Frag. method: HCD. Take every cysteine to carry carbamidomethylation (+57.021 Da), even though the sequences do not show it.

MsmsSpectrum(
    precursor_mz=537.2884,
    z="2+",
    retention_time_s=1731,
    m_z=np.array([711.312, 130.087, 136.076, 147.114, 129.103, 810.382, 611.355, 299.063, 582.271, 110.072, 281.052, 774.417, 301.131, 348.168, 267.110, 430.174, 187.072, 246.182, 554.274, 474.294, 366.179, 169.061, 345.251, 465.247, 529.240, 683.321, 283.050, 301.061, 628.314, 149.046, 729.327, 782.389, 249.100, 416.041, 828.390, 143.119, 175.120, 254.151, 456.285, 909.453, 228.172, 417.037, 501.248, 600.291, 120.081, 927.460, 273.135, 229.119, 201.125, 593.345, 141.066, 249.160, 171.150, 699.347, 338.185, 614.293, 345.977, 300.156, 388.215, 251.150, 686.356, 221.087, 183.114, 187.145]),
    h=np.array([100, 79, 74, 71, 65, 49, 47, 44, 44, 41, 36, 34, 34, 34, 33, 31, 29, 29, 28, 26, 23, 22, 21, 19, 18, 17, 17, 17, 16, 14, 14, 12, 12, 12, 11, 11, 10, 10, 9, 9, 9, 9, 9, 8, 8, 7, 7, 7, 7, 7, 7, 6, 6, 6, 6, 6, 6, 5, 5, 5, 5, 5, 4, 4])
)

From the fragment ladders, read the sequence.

Precursor neutral mass is 1072.562 Da (m/z 537.2884, charge state 2+).

Start at 19.018 (water plus a proton) and follow the y series from the C-terminus:
y1 147.114: +128.096 = K
y2 246.182: +99.068 = V
y3 345.251: +99.069 = V
y4 474.294: +129.043 = E
y5 611.355: +137.061 = H
y6 774.417: +163.062 = Y
Subtracting the last y ion from MH+: 299.15 = tentatively L/I + W, order unknown

b series from the N-terminal end, starting value H+ (1.007):
b? 187.072: +186.065 = tentatively W, or A + D, or E + G, order unknown
b? 300.156: +113.084 = L/I
b? 729.327: +429.171 = a gap, not read here
b? 828.390: +99.063 = V
b? 927.460: +99.070 = V
Remainder from the last b ion to MH+ minus water: 128.10 = K

Sequence with mass gaps: <186.065>LYHEVVK. L is written for L/I.

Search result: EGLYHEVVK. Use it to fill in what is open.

186.065 = EG (calculated 186.064)
The whole peptide comes to 1072.555 Da, against 1072.562 measured.

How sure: confident
Marked peaks: b6-H2O 711.312 | y1-NH3 130.087 | imm(Y) 136.076 | y1 147.114 | y1-H2O 129.103 | b7-H2O 810.382 | y5 611.355 | b5-H2O 582.271 | imm(H) 110.072 | y6 774.417 | int YH 301.131 | int HEV-H2O 348.168 | int HE 267.110 | int YHE 430.174 | b2 187.072 | y2 246.182 | y4 474.294 | int HEV 366.179 | b2-H2O 169.061 | y3 345.251 | int HEVV 465.247 | int YHEV 529.240 | b6 729.327 | int HE-H2O 249.100 | b7 828.390 | y4-H2O 456.285 | b8-H2O 909.453 | y2-H2O 228.172 | b8 927.460 | int YH-CO 273.135 | int EV 229.119 | int EV-CO 201.125 | y5-H2O 593.345 | b3 300.156